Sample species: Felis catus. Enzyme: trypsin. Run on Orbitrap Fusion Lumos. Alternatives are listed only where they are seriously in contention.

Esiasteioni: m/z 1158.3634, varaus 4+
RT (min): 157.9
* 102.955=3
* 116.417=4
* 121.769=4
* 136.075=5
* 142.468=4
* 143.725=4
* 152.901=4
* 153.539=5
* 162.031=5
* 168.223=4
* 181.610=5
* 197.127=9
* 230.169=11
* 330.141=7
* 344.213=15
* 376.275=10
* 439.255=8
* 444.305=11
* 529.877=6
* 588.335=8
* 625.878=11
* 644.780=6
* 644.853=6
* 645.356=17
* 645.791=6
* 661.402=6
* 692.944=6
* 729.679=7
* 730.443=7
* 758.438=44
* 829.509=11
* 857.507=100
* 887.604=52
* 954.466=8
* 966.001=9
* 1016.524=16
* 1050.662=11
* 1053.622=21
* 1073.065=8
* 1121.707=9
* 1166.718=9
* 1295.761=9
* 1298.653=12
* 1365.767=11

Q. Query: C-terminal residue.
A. Lysine, written K.

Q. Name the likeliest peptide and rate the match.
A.
1. (tmt)-NPFGLVPVLENSQGQLIYESAITC(cam)EYLDEAYPGK(tmt)K(tmt), very high, 99%

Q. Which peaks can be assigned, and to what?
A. 376.275 (y1), 887.604 (y4), 444.305 (y4^2+), 1050.662 (y5), 1121.707 (y6), 625.878 (y7^2+), 1365.767 (y8), 966.001 (y12^2+), 1016.524 (y13^2+), 1073.065 (y14^2+), 344.213 (b1), 588.335 (b3), 645.356 (b4), 758.438 (b5), 857.507 (b6), 1053.622 (b8), 1166.718 (b9), 1295.761 (b10), 730.443 (a5), 829.509 (a6), 197.127 (int. VP), 330.141 (int. NSQ), 439.255 (int. PVLE), 136.075 (immonium Y), 230.169 (intact tag)

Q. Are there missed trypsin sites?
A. The chain stayed uncut after K34, which makes 1.

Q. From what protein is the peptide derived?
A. Glutathione-dependent dehydroascorbate reductase (GSTO1, A0ABI7VZF3), residues 175 to 209.